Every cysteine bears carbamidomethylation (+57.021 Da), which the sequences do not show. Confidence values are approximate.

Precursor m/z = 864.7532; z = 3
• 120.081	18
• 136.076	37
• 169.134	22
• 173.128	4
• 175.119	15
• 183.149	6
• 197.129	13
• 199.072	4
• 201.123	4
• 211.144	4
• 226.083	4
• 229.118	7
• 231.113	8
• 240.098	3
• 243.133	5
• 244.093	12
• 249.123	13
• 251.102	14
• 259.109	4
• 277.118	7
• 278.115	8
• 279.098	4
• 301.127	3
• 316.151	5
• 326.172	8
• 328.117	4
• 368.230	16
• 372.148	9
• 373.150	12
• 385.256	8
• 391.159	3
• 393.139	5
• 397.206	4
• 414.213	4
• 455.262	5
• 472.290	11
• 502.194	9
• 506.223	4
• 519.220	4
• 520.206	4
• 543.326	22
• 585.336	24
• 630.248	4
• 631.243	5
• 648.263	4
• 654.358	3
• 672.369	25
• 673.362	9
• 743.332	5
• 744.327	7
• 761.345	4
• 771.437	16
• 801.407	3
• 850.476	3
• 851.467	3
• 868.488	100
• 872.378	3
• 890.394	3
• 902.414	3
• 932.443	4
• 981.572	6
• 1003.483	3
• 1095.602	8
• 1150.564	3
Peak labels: imm F (120.081) | imm Y (136.076) | int(PV-CO) (169.134) | int(SI-CO) (173.128) | y1 (175.119) | int(LP-CO) (183.149) | int(PV) (197.129) | int(SI) (201.123) | int(LP) (211.144) | int(NE-H2O) (226.083) | int(ID) (229.118) | int(LE) (243.133) | int(NE) (244.093) | a2 (249.123) | int(DY-CO) (251.102) | b2-H2O (259.109) | b2 (277.118) | int(YN) (278.115) | int(DY) (279.098) | int(SID) (316.151) | int(PVE) (326.172) | y3-NH3 (368.230) | b3-H2O (373.150) | y3 (385.256) | b3 (391.159) | int(DYN) (393.139) | int(PVEA) (397.206) | y4-NH3 (455.262) | y4 (472.290) | b4-H2O (502.194) | int(IDYN) (506.223) | int(FNEQ) (519.220) | b4 (520.206) | y5 (543.326) | b5-H2O (630.248) | b5-NH3 (631.243) | b5 (648.263) | y6-H2O (654.358) | y6 (672.369) | b6-H2O (743.332) | b6-NH3 (744.327) | b6 (761.345) | y7 (771.437) | y8-H2O (850.476) | y8-NH3 (851.467) | y8 (868.488) | b7-H2O (872.378) | b7 (890.394) | y9 (981.572) | y10 (1095.602)
Potential peptides: {"EFNEQLEESIDYNLPVEASPIR": 0.99}
Modifications: none; Monoisotopic mass: 2591.2391 Da; Backbone bonds with an ion: 15 of 21; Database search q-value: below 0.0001; Source protein: Phosphoenolpyruvate carboxylase (ppc, B4F183); Protein positions: 222-243; Observed mass: 2591.238 Da; Order taken from the database: E1-F2, E8-Y12, P20-I21

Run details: The study covers Candida albicans and Proteus mirabilis HI4320. Experimental condition: strain: HI4320; medium: KBM cell culture medium; treatment: none (unconditioned medium); time: 5 h. The sample was digested using trypsin. Acquisition instrument: Q Exactive HF.